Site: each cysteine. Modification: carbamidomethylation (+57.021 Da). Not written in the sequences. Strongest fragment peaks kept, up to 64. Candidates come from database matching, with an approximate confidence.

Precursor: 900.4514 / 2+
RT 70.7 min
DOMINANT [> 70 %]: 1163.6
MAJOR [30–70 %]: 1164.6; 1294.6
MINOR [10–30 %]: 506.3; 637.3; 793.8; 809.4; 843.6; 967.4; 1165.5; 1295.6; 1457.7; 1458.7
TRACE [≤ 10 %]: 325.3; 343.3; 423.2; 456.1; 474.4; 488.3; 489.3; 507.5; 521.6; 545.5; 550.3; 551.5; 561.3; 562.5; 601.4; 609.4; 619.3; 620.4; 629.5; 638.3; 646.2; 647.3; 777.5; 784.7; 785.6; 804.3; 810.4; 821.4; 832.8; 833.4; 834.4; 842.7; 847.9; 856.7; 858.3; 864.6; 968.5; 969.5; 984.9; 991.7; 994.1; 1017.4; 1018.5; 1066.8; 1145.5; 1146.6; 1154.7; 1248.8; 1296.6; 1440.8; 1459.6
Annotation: 646.2 [y6], 809.4 [y7], 967.4 [y9], 1163.6 [y11], 1294.6 [y12], 1457.7 [y13], 793.8 [y14^2], 506.3 [b4], 637.3 [b5], 833.4 [b7], 1146.6 [y11-NH3], 325.3 [b3-H2O], 619.3 [b5-H2O], 609.4 [a5], 488.3 [y4 or b4-H2O], 507.5 [b4 isotope], 638.3 [b5 isotope], 647.3 [y6 isotope], 810.4 [y7 isotope], 834.4 [b7 isotope], 968.5 [y9 isotope], 1164.6 [y11 isotope], 1458.7 [y13 isotope]
First choice: DVKYMPVSAYTGQNVK
Estimated probability: 99%
Monoisotopic mass: 1798.8924 Da | Error: -2.3 ppm | Matched intensity: 69% | Backbone bonds with an ion: 7 of 15 | Source protein: Eukaryotic peptide chain release factor GTP-binding subunit (sup35, O74718) | Species: Schizosaccharomyces pombe

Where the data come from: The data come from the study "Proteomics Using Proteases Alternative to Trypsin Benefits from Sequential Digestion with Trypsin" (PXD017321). The specimen is from Schizosaccharomyces pombe OY26. The study compares proteases alternative to trypsin (elastase, AspN, GluC, chymotrypsin, proteinase K), alone or in sequential digestion with trypsin, for protein identification and sequence coverage in fission yeast whole cell lysates. The runs deposited here are replicate digests of one lysate with AspN or GluC. Experimental condition: strain: oy26; material: whole cell lysate; extract: in-gel digest with AspN. The peptides come from proteins digested with Asp-N. Instrument: LTQ Orbitrap Elite; fragmentation: CID. MS2 resolution: low (0.5 m/z tolerance).